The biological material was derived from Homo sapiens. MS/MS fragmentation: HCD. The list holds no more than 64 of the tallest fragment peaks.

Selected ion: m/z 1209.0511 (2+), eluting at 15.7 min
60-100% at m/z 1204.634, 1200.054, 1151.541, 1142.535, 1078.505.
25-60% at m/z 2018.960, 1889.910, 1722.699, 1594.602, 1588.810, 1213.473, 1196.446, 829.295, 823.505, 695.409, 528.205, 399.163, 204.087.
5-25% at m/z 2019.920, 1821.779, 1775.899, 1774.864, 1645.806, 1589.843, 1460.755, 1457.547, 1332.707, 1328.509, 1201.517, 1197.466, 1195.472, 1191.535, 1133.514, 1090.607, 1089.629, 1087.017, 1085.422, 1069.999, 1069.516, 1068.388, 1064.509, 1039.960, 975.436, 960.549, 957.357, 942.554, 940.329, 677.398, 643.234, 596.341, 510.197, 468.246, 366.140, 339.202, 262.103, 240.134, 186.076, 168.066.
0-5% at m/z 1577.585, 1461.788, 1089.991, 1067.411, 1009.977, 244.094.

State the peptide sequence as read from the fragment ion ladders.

Precursor record: m/z 1209.0511 | charge 2+ | neutral mass 2416.088 Da.

Beginning at water plus a proton (19.018), read the y ions from the C-terminus:
y2 262.103: +243.085 = perhaps D + Q, or E + N, or G + W (order unknown)
y3 399.163: +137.060 = H
y4 528.205: +129.042 = E
y5 643.234: +115.029 = D
y(n) 829.295: +186.061 = perhaps W, or A + D, or E + G (order unknown)
y(n) 957.357: +128.062 = Q
y(n) 1085.422: +128.065 = Q
y(n) 1213.473: +128.051 = Q
y(n) 1328.509: +115.036 = D
y(n) 1457.547: +129.038 = E
y(n) 1594.602: +137.055 = H
y(n) 1722.699: +128.097 = K
y(n) 1821.779: +99.080 = V
From the last y ion to the whole peptide (MH+): 595.32 = a stretch that the mass alone does not identify

b series | from N-terminus | start H+ (1.007):
b(n) 240.134: +239.127 = a stretch that the mass alone does not identify
b(n) 339.202: +99.068 = V
b(n) 468.246: +129.044 = E
b(n) 596.341: +128.095 = K
b(n) 695.409: +99.068 = V
b(n) 823.505: +128.096 = K
b(n) 1204.634: +381.129 = a stretch that the mass alone does not identify
b(n) 1332.707: +128.073 = Q
b(n) 1460.755: +128.048 = Q
b(n) 1588.810: +128.055 = Q
b(n) 1774.864: +186.054 = perhaps A + D, or E + G (order unknown)
b(n) 1889.910: +115.046 = D
b(n) 2018.960: +129.050 = E
From the last b ion to the whole peptide (MH+ - H2O): 380.12 = a stretch that the mass alone does not identify

From these steps alone: {239.127}VEKVKHEDQQQ{186.054}DEH{243.085}.

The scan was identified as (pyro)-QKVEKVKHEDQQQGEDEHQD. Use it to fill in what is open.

239.127: (pyro)-QK, 239.127 by calculation
186.054: GE, 186.064 by calculation
243.085: QD, 243.086 by calculation
Total: 2416.089 Da calculated, 2416.088 Da from the precursor.

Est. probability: 99%
Labelled peaks:
b2 240.13
y2-18 244.09
y2 262.10
b3 339.20
y3 399.16
b4 468.25
y4-18 510.20
y4 528.21
b5 596.34
y5 643.23
b6-18 677.40
b6 695.41
b7 823.51
y7 829.30
y8-17 940.33
b8-18 942.55
y8 957.36
y16^2 975.44
b17^2 1009.98
y17^2 1039.96
y9-18 1067.41
y9-17 1068.39
b18-17^2 1070.00
b18^2 1078.51
y9 1085.42
b19-18^2 1133.51
b19^2 1142.54
y10-18 1195.47
y10-17 1196.45
parent-18^2 1200.05
b10 1204.63
y10 1213.47
y11 1328.51
b11 1332.71
y12 1457.55
b12 1460.76
y13-17 1577.59
b13 1588.81
y13 1594.60
y14 1722.70
b15 1774.86
y15 1821.78
b16 1889.91
b17 2018.96